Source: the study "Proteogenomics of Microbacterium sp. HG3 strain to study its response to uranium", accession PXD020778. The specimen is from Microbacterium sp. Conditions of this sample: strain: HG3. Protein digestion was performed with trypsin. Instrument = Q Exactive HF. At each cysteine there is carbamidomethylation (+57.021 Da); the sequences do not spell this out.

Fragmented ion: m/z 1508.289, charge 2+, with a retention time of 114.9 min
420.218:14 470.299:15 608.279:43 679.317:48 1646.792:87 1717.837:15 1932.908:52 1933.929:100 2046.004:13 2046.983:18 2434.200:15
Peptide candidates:
- IVVTGIGATSAIGGTAPENWTNLLAGMSGTR	probable, 90%
Observed mass: 3014.563 Da
Labelled peaks: y(4) = 420.22, b(5) = 470.30, y(6) = 608.28, y(7) = 679.32, y(15) = 1646.79, y(16) = 1717.84, y(19) = 1932.91, y(20) = 2046.00